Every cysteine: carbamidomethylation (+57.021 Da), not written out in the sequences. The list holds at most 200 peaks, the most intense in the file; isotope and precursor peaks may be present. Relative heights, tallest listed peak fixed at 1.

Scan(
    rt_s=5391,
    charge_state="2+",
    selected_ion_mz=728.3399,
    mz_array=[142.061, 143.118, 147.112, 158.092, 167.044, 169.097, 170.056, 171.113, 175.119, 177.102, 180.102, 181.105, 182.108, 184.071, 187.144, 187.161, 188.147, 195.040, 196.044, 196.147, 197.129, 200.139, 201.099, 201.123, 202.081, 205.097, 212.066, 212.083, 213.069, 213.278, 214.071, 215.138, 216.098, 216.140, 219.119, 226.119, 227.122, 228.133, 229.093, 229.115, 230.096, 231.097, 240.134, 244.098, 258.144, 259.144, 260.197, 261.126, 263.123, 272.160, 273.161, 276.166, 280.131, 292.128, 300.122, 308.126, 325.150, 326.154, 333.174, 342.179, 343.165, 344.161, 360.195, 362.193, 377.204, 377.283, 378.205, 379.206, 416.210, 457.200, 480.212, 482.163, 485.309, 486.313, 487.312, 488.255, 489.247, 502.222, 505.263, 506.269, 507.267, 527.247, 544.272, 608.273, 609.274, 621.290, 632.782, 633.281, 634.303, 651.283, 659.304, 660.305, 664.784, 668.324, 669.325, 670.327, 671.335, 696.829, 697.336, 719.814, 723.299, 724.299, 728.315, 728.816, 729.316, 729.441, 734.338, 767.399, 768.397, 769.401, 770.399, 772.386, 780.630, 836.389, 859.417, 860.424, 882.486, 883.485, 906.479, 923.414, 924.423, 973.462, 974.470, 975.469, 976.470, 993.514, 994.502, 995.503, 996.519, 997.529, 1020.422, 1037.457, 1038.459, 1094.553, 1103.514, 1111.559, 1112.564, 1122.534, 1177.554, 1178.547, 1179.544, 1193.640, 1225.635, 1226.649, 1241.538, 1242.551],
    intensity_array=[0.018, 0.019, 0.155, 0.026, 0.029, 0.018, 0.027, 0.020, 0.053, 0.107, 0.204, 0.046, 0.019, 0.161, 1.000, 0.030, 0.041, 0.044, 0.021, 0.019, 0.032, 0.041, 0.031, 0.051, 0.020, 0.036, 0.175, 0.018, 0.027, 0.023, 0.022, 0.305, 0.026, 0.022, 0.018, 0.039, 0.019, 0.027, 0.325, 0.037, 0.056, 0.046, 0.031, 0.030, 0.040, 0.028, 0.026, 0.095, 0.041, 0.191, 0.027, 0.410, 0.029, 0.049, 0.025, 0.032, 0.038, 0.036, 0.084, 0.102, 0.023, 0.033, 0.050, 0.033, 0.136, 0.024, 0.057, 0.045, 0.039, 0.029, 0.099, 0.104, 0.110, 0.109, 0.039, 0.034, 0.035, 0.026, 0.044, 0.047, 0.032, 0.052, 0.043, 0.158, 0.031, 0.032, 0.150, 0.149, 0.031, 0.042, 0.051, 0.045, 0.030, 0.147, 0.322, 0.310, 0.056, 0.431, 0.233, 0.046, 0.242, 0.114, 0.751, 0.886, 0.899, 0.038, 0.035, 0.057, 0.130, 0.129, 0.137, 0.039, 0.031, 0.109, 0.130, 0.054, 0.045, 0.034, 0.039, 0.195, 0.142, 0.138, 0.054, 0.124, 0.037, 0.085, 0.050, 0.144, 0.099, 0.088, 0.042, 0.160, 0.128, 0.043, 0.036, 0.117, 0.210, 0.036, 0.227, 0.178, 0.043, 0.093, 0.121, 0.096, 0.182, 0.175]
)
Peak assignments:
ion	m/z
y(1)	147.112
y(3)	333.174
y(4)	480.212
y(5)	608.273
y(6)	723.299
y(7)	836.389
y(8)	923.414
y(9)	1037.457
y(11)	1241.538
b(2)	215.138
b(3)	272.160
y(4)-CH4SO	416.210
y(5)-CH4SO	544.272
y(7)-CH4SO	772.386
y(8)-CH4SO	859.417
y(9)-CH4SO	973.462
y(9)-NH3	1020.422
y(11)-CH4SO	1177.554
b(2)-H2O	197.129
a(2)	187.144
a(2) isotope	188.147
b(2) isotope	216.140
b(3) isotope	273.161
y(5) isotope	609.274
y(6) isotope	724.299
y(8)-CH4SO isotope	860.424
y(8) isotope	924.423
y(9)-CH4SO isotope	974.470
y(9) isotope	1038.459
y(11)-CH4SO isotope	1178.547
y(11)-CH4SO 2nd isotope	1179.544
y(11) isotope	1242.551
Top candidate: TLGFNSLDQM[+15.9949]ADK
ID confidence: secure, 99%
Molecular formula: C61H98N16O23S
Calculated monoisotopic mass: 1454.6711 Da
Explained intensity: 30%
Bonds covered: 10 of 12
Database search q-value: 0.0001
Protein's organism: Bdellovibrio bacteriovorus
Measured neutral mass: 1454.665 Da
Order not shown by the fragments: T1-L2, A11-D12

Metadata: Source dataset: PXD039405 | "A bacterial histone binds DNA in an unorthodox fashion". Conditions of this sample: organism: Bdellovibrio bacteriovorus; material: cells; extract: whole cell extract; method: Q Exactive, HCD, 120 min gradient. Proteins were proteolysed with trypsin. Method used for fragmentation: HCD.